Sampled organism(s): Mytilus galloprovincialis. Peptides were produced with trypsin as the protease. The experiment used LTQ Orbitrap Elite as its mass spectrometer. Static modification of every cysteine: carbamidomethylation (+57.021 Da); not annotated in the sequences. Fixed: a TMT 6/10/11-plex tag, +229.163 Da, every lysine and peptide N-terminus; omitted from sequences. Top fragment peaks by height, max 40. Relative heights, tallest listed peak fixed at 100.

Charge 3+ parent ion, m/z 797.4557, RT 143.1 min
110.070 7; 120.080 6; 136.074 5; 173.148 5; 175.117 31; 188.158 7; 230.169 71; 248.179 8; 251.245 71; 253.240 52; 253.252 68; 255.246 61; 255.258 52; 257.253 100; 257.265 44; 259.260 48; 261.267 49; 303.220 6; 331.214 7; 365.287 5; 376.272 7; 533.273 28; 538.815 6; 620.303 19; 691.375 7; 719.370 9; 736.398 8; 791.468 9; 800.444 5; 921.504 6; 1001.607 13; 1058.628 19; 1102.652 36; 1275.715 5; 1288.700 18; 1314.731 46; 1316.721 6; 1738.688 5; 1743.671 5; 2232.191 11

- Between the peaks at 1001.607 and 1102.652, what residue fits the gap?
  The gap comes to 101.045. The residue that fits is threonine (T), residue mass 101.048.

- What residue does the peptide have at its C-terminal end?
  R = arginine.

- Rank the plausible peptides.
  TSDSVKPDTPLLFSGLVR
Probability correct: 0.99

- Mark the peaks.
  120.08 is F immonium, 175.12 is y1, 230.17 is whole tag, 303.22 is a1, 331.21 is b1, 533.27 is b3, 538.82 is b6^2+, 620.30 is b4, 691.38 is a5, 719.37 is b5, 791.47 is y7, 800.44 is b11^2+, 921.50 is b13-H2O^2+, 1001.61 is y9, 1102.65 is y10, 1288.70 is b8, 1314.73 is y12

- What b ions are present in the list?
  b1, b3, b4, b5, b6, b8 and b11.

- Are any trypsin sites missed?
  It has none.

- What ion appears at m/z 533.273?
  The ion b3 gives the peak at m/z 533.273; it corresponds to the first 3 residues (TSD), charge 1+.